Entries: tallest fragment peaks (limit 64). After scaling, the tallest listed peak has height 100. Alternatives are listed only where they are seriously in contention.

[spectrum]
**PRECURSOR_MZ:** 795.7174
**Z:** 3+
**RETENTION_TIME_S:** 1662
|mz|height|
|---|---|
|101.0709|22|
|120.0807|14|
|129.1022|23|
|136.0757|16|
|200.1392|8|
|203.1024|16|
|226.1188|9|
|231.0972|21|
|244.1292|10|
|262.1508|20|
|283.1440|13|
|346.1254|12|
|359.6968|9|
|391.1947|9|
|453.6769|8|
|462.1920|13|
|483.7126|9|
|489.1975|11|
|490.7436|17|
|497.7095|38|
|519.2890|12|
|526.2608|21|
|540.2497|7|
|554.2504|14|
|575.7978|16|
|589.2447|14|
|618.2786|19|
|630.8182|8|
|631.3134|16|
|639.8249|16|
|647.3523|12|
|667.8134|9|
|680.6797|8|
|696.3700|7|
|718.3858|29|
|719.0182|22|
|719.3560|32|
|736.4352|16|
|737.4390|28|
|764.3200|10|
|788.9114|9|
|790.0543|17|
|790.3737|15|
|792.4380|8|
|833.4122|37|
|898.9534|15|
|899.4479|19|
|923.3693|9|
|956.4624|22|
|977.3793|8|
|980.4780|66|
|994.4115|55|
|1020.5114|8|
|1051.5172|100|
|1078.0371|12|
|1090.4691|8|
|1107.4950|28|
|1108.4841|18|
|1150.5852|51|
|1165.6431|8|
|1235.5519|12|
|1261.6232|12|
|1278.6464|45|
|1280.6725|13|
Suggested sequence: TEDKDGYNAIQVAFDAQKESR
Assignment confidence: very high, 99%
Close rivals: none in contention
Modified residues: none
Chemical formula: C101H157N29O38
Share of listed intensity explained: 83%
Source protein: Large ribosomal subunit protein uL3 (rplC, B2UMU0)
Order taken from the database: T1-E2, G6-Y7, S20-R21
Labelled peaks: y9+ = 1051.5172; y8+ = 980.4780; b9+ = 994.4115; y10+ = 1150.5852; y11+ = 1278.6464; b9++ = 497.7095; y7+ = 833.4122; y19+++ isotope = 719.3560; y6+ = 718.3858; b10+ = 1107.4950; Imm-Q = 101.0709; y17++ = 956.4624; y19+++ = 719.0182; y9++ = 526.2608; b2+ = 231.0972; y2+ = 262.1508; b11++ = 618.2786; y16++ isotope = 899.4479; y8++ = 490.7436; Imm-Y = 136.0757; y11-NH3++ = 631.3134; a2+ = 203.1024; y10++ = 575.7978; y11++ = 639.8249; y16++ = 898.9534; Imm-F = 120.0807; b10++ = 554.2504; b5+ = 589.2447; b8++ = 462.1920; y19++ = 1078.0371; y4+ = 519.2890; y11-NH3+ = 1261.6232; b11+ = 1235.5519; b3+ = 346.1254; y5+ = 647.3523; b9-NH3++ = 489.1975; DK internal = 244.1292; y3+ = 391.1947; b8+ = 923.3693; y6++ = 359.6968; b12++ = 667.8134; y14++ = 788.9114; y18+++ = 680.6797; y11-H2O++ = 630.8182; b8-NH3++ = 453.6769; y18++ = 1020.5114; b10-NH3+ = 1090.4691; b9-NH3+ = 977.3793; y12++ = 696.3700

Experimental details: The sample was obtained from Akkermansia muciniphila ATCC BAA-835. Sample details: strain: MucT (ATCC BAA-835); material: cells; medium: basal medium; treatment: vehicle control; time: 12 h. Digested with trypsin. The fragmentation method was HCD, and the measurements were made on Orbitrap Exploris 480.